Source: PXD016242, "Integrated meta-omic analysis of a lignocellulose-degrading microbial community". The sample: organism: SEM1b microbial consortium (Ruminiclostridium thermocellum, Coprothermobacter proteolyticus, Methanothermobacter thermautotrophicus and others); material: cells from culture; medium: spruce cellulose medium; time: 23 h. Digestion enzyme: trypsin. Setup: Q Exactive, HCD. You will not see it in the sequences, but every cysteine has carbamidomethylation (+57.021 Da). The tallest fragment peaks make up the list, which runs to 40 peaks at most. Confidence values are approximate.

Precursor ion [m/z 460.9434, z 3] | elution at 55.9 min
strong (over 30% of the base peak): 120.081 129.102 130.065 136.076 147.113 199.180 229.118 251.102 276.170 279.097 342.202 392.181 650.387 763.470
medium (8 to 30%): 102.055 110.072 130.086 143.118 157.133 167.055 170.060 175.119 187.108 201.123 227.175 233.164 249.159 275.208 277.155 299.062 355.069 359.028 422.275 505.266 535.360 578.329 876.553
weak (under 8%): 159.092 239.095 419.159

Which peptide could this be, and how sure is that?
IIDYLIDLFKK
Est. probability: 99%

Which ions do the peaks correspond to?
251.102  internal DY-CO
199.180  a(2)
136.076  imm Y
129.102  y(1)-H2O
120.081  imm F
279.097  internal DY
763.470  y(6)
650.387  y(5)
342.202  b(3)
229.118  internal ID
147.113  y(1)
276.170  internal FK
392.181  internal IDY
275.208  y(2)
227.175  b(2)
130.086  y(1)-NH3
201.123  internal ID-CO
876.553  y(7)
249.159  internal YL-CO
535.360  y(4)
422.275  y(3)
505.266  b(4)
277.155  internal YL

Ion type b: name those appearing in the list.
b2, b3 and b4.

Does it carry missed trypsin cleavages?
1 found, after K10.

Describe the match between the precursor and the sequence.
We calculate m/z 460.9428, so the error is +1.4 ppm.

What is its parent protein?
Chaperone protein DnaK (dnaK, A3DF25, Acetivibrio thermocellus), residues 207 to 217.